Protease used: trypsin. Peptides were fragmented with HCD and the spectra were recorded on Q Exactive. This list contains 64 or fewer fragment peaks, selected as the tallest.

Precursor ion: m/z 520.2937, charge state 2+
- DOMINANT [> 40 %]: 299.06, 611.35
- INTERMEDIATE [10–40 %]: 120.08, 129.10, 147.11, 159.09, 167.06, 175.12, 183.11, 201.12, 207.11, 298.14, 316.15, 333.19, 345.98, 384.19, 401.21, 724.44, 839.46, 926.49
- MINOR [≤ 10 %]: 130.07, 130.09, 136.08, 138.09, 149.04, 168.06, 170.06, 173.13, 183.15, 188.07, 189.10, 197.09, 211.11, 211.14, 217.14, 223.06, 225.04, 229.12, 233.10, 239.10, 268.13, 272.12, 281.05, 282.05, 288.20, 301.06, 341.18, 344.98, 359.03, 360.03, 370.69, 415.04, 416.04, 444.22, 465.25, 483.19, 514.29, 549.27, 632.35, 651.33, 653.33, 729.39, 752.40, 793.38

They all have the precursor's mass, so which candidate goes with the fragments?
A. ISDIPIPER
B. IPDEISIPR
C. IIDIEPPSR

A

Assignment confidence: near certain
Assigned peaks:
175.12,y1
514.29,y4
611.35,y5
724.44,y6
839.46,y7
926.49,y8
201.12,b2
316.15,b3
384.19,y3-NH3
183.11,b2-H2O
298.14,b3-H2O
173.13,a2
183.15,internal IP-CO
211.14,internal IP
229.12,internal DI